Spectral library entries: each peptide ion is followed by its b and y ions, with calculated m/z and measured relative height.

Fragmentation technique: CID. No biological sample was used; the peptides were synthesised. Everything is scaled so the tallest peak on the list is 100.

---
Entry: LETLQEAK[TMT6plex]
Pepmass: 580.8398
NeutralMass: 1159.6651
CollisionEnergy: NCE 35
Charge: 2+
ions:
  243.134: 10  # b2
  344.182: 27  # b3
  352.711: 15  # y4++
  376.276: 84  # y1
  409.253: 7  # y5++
  447.313: 100  # y2
  457.266: 15  # b4
  459.777: 40  # y6++
  524.298: 5  # y7++
  576.355: 29  # y3
  585.324: 1  # b5
  704.414: 74  # y4
  714.367: 35  # b6
  785.404: 22  # b7
  817.498: 18  # y5
  918.546: 14  # y6

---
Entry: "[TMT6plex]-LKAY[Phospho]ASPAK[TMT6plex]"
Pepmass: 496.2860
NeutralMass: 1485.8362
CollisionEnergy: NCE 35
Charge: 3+
ions:
  236.178: 2  # b2++
  271.697: 3  # b3++
  272.686: 100  # y3++
  316.202: 47  # y4++
  343.254: 5  # b1
  351.721: 1  # y5++
  376.276: 24  # y1
  393.212: 16  # b4++
  428.730: 22  # b5++
  447.313: 31  # y2
  471.349: 18  # b2
  472.246: 64  # b6++
  473.236: 15  # y6++
  508.754: 20  # y7++
  520.773: 5  # b7++
  542.386: 6  # b3
  544.366: 69  # y3
  556.291: 11  # b8++
  572.802: 17  # y8++
  631.398: 16  # y4
  702.435: 9  # y5
  785.416: 4  # b4
  856.453: 11  # b5
  943.485: 22  # b6
  945.464: 5  # y6

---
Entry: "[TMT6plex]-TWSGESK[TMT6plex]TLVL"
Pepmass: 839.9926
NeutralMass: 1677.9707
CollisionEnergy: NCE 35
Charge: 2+
ions:
  331.218: 6  # b1
  517.297: 5  # b2
  604.329: 7  # b3
  617.845: 12  # b7++
  661.351: 2  # b4
  668.369: 30  # b8++
  724.911: 81  # b9++
  774.445: 100  # b10++
  790.393: 14  # b5
  802.560: 3  # y5
  877.425: 2  # b6
  889.592: 12  # y6
  1018.635: 2  # y7
  1075.656: 9  # y8
  1162.688: 10  # y9
  1335.731: 3  # b8
  1348.767: 10  # y10
  1448.815: 1  # b9

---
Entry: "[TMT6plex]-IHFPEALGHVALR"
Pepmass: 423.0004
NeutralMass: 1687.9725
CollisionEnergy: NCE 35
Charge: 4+
ions:
  229.658: 2  # y4++
  240.660: 8  # b2++
  288.203: 1  # y2
  298.187: 4  # y5++
  314.194: 24  # b3++
  326.698: 2  # y6++
  343.254: 2  # b1
  354.873: 72  # y10+++
  359.240: 14  # y3
  383.240: 2  # y7++
  403.896: 31  # y11+++
  411.231: 23  # b9+++
  444.254: 4  # b10+++
  458.309: 14  # y4
  462.761: 3  # b6++
  467.933: 3  # b11+++
  480.313: 42  # b2
  483.280: 4  # y9++
  519.303: 2  # b7++
  531.806: 100  # y10++
  547.813: 9  # b8++
  595.367: 2  # y5
  605.341: 5  # y11++
  616.343: 10  # b9++
  627.382: 17  # b3
  652.389: 4  # y6
  836.510: 2  # y8

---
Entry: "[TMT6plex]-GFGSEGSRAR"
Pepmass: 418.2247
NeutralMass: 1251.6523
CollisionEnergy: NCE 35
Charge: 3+
ions:
  175.119: 16  # y1
  201.632: 3  # y3++
  245.148: 2  # y4++
  246.156: 10  # y2
  273.659: 100  # y5++
  287.192: 4  # b1
  338.180: 5  # y6++
  381.696: 5  # y7++
  402.257: 15  # y3
  410.207: 17  # y8++
  434.260: 9  # b2
  483.741: 8  # y9++
  489.289: 4  # y4
  491.282: 27  # b3
  504.259: 24  # b8++
  539.778: 19  # b9++
  546.311: 5  # y5
  578.314: 23  # b4
  707.356: 30  # b5
  764.378: 2  # b6
  851.410: 1  # b7